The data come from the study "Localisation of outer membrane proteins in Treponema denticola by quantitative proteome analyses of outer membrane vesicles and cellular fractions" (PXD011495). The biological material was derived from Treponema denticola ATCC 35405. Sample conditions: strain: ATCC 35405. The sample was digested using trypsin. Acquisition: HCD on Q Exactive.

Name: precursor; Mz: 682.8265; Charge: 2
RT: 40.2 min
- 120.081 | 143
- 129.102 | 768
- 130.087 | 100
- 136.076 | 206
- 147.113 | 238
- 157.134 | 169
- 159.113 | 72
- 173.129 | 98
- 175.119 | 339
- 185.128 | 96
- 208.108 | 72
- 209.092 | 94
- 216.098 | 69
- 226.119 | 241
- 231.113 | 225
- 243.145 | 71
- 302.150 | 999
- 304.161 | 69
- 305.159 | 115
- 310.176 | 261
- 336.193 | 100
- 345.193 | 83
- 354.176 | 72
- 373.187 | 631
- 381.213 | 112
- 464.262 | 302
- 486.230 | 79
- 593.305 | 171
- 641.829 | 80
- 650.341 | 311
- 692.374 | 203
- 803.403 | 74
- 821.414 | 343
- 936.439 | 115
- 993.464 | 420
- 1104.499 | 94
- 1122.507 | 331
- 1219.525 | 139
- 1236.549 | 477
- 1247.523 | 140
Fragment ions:
175.119	y1 +R
464.262	y4 +AAF
593.305	y5 +E
692.374	y6 +V
821.414	y7 +E
936.439	y8 +D
993.464	y9 +G
1122.507	y10 +E
1236.549	y11 +N
243.145	b2 +KN
305.159	y2-NH3
803.403	y7-H2O
1104.499	y10-H2O
1219.525	y11-NH3
226.119	b2-NH3
354.176	b3-H2O
120.081	immonium F
First choice: KNEGDEVEAAFR (confidence 99%)
Mods: none
Theoretical neutral mass: 1363.6368 Da
Explained intensity: 42%
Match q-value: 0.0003
From protein: GMP synthase [glutamine-hydrolyzing] (guaA, Q73LZ4)
Neutral mass: 1363.638 Da
Order taken from the database: A9-F11